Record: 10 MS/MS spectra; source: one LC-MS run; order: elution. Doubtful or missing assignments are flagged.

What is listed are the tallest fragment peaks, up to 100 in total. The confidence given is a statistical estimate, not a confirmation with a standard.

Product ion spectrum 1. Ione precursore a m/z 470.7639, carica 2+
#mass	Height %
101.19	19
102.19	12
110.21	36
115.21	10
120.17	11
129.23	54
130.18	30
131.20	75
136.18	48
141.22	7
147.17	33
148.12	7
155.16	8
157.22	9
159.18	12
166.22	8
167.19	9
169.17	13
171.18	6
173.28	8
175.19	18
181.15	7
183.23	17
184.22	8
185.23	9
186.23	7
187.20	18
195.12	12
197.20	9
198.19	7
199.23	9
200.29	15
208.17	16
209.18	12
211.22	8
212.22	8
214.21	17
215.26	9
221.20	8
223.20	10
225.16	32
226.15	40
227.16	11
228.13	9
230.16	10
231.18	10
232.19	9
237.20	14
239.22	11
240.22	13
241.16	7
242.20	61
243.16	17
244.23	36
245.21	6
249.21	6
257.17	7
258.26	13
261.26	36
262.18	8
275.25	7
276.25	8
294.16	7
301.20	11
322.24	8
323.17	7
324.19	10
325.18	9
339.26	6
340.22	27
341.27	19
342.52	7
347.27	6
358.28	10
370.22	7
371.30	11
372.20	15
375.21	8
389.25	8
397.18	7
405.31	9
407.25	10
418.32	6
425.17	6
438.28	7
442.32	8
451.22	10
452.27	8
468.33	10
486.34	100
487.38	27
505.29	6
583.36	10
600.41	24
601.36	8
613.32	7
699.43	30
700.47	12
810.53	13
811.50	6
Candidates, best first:
* LQVNPQNK (prob. 95%)
Matched intensity: 34%; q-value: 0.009; Source protein: Dolichyl-diphosphooligosaccharide--protein glycosyltransferase subunit DAD1 (727568, A0A7M7LKT7); Protein positions: 73-80; Order taken from the database: L1-Q2
Fragment matches: [(129.23, "y1-H2O"), (147.17, "y1"), (214.21, "a2"), (225.16, "b2-NH3"), (242.20, "b2"), (261.26, "y2"), (324.19, "b3-NH3"), (341.27, "b3"), (371.30, "y3-H2O"), (372.20, "y3-NH3"), (389.25, "y3"), (438.28, "b4-NH3"), (486.34, "y4"), (487.38, "y4+i"), (583.36, "y5-NH3"), (600.41, "y5"), (601.36, "y5+i"), (699.43, "y6"), (700.47, "y6+i")]

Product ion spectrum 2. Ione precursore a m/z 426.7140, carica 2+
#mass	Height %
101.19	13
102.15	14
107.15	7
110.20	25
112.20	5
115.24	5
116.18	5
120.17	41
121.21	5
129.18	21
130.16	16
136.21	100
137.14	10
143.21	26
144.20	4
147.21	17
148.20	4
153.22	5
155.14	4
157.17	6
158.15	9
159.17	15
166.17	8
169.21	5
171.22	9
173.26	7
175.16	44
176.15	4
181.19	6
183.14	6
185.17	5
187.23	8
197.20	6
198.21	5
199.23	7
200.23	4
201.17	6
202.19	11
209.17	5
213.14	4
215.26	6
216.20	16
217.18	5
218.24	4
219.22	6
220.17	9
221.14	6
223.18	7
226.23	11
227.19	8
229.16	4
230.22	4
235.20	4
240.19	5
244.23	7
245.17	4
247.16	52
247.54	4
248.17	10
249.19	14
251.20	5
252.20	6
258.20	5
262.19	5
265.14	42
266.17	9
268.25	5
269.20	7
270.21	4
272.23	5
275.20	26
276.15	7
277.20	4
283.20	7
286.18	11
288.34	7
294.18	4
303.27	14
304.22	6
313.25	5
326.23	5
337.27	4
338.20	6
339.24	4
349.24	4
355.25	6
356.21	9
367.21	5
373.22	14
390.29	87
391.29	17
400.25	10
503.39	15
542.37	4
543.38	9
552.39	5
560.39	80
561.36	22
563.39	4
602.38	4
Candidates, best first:
* EYGLSQR (prob. 90%)
Matched intensity: 43%; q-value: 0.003; Order taken from the database: E1-Y2
Fragment matches: [(102.15, "a1"), (136.21, "immonium Y"), (157.17, "y1-H2O"), (158.15, "y1-NH3"), (175.16, "y1"), (265.14, "a2"), (275.20, "b2-H2O"), (286.18, "y2-NH3"), (303.27, "y2"), (373.22, "y3-NH3"), (390.29, "y3"), (391.29, "y3+i"), (503.39, "y4"), (542.37, "y5-H2O"), (543.38, "y5-NH3"), (560.39, "y5"), (561.36, "y5+i")]

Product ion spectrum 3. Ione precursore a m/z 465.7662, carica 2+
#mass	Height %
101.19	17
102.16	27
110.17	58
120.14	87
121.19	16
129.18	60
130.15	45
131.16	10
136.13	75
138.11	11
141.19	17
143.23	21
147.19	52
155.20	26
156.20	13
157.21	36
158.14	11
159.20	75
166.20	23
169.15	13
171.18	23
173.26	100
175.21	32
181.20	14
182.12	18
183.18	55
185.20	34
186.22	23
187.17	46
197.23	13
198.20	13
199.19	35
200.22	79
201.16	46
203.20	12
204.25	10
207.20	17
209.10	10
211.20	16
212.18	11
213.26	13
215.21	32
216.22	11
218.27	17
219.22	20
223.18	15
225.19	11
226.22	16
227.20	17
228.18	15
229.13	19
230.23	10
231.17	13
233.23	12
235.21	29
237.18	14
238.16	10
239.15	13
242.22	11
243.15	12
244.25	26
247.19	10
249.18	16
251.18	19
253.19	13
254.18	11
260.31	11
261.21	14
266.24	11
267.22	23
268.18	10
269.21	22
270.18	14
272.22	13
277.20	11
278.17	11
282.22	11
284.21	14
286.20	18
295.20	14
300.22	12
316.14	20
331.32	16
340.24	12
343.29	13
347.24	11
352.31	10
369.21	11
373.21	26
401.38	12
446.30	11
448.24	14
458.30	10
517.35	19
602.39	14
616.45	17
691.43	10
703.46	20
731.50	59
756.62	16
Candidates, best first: no peptide assigned

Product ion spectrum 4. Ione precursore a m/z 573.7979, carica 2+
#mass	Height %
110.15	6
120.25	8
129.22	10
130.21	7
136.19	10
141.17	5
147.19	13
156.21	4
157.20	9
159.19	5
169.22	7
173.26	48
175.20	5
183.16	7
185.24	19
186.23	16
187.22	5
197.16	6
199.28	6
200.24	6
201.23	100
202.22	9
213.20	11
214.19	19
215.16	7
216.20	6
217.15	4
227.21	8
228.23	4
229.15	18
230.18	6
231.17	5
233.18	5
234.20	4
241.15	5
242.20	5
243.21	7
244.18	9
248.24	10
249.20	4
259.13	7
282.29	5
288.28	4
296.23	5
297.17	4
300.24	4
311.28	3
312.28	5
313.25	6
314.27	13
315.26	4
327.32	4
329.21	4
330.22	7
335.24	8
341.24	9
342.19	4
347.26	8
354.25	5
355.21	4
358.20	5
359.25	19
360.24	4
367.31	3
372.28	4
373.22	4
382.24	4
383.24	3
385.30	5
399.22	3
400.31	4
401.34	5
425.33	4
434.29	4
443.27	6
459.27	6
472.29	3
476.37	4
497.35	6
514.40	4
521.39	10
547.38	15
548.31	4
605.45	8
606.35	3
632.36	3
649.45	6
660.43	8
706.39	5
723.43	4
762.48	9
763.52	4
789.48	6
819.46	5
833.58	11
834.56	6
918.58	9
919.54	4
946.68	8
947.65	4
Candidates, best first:
* DLEEIAEVTK (prob. 99%)
Matched intensity: 28%; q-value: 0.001; Source protein: Laminin subunit beta-2 (LOC726736, A0A7M7H5U2); Protein positions: 1640-1649; Order taken from the database: D1-L2
Fragment matches: [(129.22, "y1-H2O"), (147.19, "y1"), (201.23, "a2"), (229.15, "b2"), (248.24, "y2"), (341.24, "b3-NH3"), (347.26, "y3"), (358.20, "b3"), (476.37, "y4"), (547.38, "y5"), (548.31, "y5+i"), (660.43, "y6"), (789.48, "y7"), (918.58, "y8"), (919.54, "y8+i")]

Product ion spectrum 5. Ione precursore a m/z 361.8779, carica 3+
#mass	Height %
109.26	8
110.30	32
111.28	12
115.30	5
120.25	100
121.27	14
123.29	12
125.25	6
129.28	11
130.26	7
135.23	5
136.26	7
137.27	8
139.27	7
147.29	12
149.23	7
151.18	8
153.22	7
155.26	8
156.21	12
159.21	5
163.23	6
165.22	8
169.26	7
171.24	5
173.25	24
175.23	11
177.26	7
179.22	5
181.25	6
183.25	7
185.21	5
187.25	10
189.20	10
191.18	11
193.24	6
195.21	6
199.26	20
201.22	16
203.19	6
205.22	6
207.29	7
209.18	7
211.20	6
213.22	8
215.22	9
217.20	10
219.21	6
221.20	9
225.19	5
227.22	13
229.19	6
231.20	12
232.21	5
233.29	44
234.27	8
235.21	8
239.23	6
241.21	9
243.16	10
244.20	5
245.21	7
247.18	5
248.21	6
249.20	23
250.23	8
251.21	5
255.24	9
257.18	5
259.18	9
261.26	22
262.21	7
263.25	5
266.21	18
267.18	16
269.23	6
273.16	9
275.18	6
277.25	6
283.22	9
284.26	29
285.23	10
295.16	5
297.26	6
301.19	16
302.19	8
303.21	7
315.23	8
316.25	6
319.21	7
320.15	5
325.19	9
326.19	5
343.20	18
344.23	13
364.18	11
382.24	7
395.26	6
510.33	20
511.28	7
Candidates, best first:
* FLLSLPEHK (prob. 40%)
* something else (prob. 60%)
Fragment matches: [(110.30, "immonium H"), (120.25, "immonium F"), (147.29, "y1"), (231.20, "b4^2"), (233.29, "a2"), (261.26, "b2"), (284.26, "y2"), (510.33, "y4"), (511.28, "y4+i")]

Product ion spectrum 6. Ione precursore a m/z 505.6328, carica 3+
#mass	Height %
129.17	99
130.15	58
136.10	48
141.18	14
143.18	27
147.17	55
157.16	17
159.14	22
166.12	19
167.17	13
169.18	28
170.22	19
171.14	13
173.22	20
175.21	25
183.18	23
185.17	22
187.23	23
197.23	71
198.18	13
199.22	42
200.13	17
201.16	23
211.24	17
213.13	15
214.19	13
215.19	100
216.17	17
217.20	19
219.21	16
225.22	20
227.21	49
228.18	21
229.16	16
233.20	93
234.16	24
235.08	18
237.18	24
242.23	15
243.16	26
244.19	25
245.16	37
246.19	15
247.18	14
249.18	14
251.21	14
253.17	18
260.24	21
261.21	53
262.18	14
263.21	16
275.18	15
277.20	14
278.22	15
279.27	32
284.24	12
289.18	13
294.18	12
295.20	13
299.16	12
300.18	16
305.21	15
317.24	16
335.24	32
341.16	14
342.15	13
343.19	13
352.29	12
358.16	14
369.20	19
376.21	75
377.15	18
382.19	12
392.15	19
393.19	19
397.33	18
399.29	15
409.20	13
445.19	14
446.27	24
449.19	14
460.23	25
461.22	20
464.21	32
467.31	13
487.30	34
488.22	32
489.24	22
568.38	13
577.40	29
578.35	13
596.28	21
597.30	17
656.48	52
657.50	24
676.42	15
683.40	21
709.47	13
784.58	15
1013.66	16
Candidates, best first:
* EIPYDIKPVSLIK (prob. 90%)
Matched intensity: 19%; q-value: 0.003; Source protein: Probable maleylacetoacetate isomerase 2 (411088, A0A7M7IFE2); Protein positions: 29-41; Order taken from the database: E1-I6, P8-V9, S10-L11
Fragment matches: [(129.17, "y1-H2O"), (136.10, "immonium Y"), (147.17, "y1"), (215.19, "a2"), (242.23, "y2-H2O"), (260.24, "y2"), (460.23, "y4"), (656.48, "y6"), (657.50, "y6+i"), (784.58, "y7")]

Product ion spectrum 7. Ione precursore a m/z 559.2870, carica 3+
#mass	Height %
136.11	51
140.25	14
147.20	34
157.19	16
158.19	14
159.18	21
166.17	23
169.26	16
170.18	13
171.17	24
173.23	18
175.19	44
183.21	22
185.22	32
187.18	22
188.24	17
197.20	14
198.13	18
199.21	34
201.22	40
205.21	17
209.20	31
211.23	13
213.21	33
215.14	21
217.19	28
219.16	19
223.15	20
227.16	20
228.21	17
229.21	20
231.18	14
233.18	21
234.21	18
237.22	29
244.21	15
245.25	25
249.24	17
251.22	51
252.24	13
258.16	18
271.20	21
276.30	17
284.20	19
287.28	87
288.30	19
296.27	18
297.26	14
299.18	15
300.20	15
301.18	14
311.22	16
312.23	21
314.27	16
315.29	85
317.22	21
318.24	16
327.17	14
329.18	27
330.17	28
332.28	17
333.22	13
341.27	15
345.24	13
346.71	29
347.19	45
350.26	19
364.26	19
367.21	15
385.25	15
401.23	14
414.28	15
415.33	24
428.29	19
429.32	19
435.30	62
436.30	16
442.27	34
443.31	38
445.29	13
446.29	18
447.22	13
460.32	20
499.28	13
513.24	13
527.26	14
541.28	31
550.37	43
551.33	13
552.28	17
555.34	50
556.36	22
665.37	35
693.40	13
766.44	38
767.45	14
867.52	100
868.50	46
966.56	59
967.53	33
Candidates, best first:
* QSMLLHVTTDDFLR (prob. 99%)
Matched intensity: 31%; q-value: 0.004; Source protein: ER membrane protein complex subunit 1 (LOC552077, A0A7M7LMY1); Protein positions: 589-602; Order taken from the database: Q1-M3
Fragment matches: [(157.19, "y1-H2O"), (175.19, "y1"), (198.13, "b2-H2O"), (271.20, "y2-NH3"), (288.30, "y2"), (329.18, "b3-H2O"), (330.17, "b3-NH3"), (347.19, "b3"), (435.30, "y3"), (436.30, "y3+i"), (442.27, "b4-H2O"), (460.32, "b4"), (550.37, "y4"), (551.33, "y4+i"), (552.28, "y9^2"), (665.37, "y5"), (693.40, "b6-NH3"), (766.44, "y6"), (767.45, "y6+i"), (867.52, "y7"), (868.50, "y7+i"), (966.56, "y8"), (967.53, "y8+i")]

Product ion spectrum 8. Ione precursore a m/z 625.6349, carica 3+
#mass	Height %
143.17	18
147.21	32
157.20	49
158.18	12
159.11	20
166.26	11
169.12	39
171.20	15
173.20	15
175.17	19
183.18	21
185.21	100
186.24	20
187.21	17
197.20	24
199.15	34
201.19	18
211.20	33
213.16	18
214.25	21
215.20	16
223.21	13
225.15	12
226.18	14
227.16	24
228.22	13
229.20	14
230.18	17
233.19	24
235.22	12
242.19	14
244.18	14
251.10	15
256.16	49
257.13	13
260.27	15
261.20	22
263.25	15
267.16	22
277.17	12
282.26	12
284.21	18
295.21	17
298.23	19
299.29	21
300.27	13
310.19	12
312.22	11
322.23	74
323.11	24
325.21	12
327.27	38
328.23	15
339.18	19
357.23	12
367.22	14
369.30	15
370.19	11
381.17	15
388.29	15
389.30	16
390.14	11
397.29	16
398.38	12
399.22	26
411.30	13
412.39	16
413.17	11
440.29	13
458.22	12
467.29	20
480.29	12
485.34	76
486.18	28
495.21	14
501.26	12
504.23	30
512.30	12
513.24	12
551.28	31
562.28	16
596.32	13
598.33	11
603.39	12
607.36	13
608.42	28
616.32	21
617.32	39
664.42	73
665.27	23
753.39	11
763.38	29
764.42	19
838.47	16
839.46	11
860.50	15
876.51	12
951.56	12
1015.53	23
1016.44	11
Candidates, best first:
* LPQYDPADDPVLNDFR (prob. 95%)
Matched intensity: 22%; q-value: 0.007; Source protein: Probable rRNA-processing protein EBP2 homolog isoform X1 (726028, A0A7M7FYU7); Protein positions: 107-122; Order taken from the database: L1-P2, Y4-D5, P6-D9, N13-D14
Fragment matches: [(157.20, "y1-H2O"), (175.17, "y1"), (183.18, "a2"), (211.20, "b2"), (322.23, "y2"), (339.18, "b3"), (551.28, "y4"), (617.32, "b5"), (664.42, "y5"), (665.27, "y5+i"), (763.38, "y6"), (860.50, "y7"), (1015.53, "b9"), (1016.44, "b9+i")]

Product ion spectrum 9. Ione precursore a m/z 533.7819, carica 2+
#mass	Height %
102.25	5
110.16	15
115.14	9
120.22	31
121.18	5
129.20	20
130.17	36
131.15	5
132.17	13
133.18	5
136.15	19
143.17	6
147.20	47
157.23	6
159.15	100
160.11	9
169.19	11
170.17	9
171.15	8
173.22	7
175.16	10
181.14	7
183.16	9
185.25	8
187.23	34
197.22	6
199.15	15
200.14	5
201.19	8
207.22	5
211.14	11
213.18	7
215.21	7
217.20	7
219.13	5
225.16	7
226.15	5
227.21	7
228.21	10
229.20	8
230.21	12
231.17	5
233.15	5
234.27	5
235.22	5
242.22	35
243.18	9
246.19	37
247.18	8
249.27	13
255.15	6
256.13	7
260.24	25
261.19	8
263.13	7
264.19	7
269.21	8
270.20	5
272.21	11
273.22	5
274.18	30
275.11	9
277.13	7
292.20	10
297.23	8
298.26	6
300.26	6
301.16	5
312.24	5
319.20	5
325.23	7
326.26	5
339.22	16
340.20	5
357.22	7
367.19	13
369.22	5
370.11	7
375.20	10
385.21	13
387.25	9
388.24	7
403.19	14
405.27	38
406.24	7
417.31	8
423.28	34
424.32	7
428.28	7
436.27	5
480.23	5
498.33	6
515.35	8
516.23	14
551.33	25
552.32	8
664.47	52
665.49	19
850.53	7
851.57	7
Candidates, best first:
* (ac)-SSWIQYIK (prob. 98%)
Matched intensity: 45%; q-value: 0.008; Source protein: Signal peptidase complex subunit 1 (102656491, A0A7M7H5I3); Protein positions: 2-9; Order taken from the database: none
Fragment matches: [(129.20, "y1-H2O"), (130.17, "b1"), (136.15, "immonium Y"), (147.20, "y1"), (159.15, "immonium W"), (199.15, "b2-H2O"), (217.20, "b2"), (242.22, "y2-H2O"), (260.24, "y2"), (375.20, "a3"), (385.21, "b3-H2O"), (403.19, "b3"), (405.27, "y3-H2O"), (423.28, "y3"), (424.32, "y3+i"), (498.33, "b4-H2O"), (516.23, "b4"), (551.33, "y4"), (552.32, "y4+i"), (664.47, "y5"), (665.49, "y5+i"), (850.53, "y6")]

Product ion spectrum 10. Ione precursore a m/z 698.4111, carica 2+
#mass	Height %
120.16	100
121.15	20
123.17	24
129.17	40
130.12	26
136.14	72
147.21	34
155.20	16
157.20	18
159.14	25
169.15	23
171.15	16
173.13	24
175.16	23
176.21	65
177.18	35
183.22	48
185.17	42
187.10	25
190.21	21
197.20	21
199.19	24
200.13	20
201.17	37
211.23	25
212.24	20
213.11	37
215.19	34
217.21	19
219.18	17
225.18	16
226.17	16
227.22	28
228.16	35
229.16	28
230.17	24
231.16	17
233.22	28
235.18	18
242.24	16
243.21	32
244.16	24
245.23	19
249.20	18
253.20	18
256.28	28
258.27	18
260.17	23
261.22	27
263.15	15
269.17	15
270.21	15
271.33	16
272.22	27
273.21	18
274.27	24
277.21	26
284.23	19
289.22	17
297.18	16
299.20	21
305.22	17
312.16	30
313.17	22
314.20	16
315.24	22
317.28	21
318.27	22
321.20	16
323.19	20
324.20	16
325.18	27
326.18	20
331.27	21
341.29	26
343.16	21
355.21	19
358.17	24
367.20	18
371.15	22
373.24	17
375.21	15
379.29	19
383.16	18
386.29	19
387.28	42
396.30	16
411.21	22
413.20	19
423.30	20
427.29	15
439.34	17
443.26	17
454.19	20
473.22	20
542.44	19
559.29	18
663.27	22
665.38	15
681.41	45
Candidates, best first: unidentified

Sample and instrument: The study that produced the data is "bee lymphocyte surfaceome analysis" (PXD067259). organism=Apis mellifera. Sample details: material: hemocytes; extract: cell-surface tryptic shaving peptides. Protease: trypsin. How were the spectra acquired? On Orbitrap Exploris 240, using HCD. Fragment m/z values are accurate only to about 0.5.